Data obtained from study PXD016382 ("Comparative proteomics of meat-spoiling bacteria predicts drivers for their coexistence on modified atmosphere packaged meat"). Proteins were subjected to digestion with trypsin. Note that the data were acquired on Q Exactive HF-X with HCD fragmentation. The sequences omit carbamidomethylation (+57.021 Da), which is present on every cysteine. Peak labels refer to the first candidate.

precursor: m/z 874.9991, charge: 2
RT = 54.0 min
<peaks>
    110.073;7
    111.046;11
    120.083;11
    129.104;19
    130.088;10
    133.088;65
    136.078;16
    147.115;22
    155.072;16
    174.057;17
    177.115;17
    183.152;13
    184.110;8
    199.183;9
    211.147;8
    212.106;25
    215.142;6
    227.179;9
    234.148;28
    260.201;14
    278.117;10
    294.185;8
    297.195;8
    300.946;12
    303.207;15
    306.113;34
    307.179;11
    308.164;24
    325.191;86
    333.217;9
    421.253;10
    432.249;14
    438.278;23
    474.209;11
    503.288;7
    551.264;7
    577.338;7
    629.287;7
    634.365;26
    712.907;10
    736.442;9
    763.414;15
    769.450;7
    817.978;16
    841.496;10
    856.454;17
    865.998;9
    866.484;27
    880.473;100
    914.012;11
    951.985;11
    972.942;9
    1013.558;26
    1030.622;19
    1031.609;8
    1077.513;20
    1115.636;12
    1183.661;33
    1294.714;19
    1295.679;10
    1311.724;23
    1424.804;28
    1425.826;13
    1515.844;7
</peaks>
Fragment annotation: 147.115 = y1 +K; 234.148 = y2 +S; 333.217 = y3 +V; 577.338 = y5 +PF; 634.365 = y6 +G; 763.414 = y7 +E; 1013.558 = y9 +HL; 1183.661 = y11 +GI; 1311.724 = y12 +Q; 1424.804 = y13 +I; 712.907 = y13++; 769.450 = y14++ +I; 817.978 = y15++ +P; 212.106 = b2 +NP; 325.191 = b3 +I; 438.278 = b4 +I; 736.442 = b7 +QGI; 1115.636 = b10 +HLE; 1515.844 = b14; 129.104 = y1-H2O; 130.088 = y1-NH3; 307.179 = b3-H2O; 308.164 = b3-NH3; 421.253 = b4-NH3; 184.110 = a2; 297.195 = a3; 865.998 = prec-H2O++; 866.484 = prec-NH3++; 183.152 = internal PI-CO; 199.183 = internal II-CO; 211.147 = internal PI; 227.179 = internal II; 110.073 = immonium H; 120.083 = immonium F
First choice: NPIIQGIHLEGPFVSK (secure)
PTMs: none; Elemental formula: C81H129N21O22; Theoretical neutral mass: 1747.9621 Da; Share of listed intensity explained: 53%; Cleavages seen: 12 of 15; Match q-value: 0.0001; From protein: N-acetylglucosamine-6-phosphate deacetylase (nagA, A0A2R7ZXS8); Species: Carnobacterium divergens; Precursor neutral mass: 1747.984 Da; Stretches of unproven order: G6-I7, H8-L9, P12-F13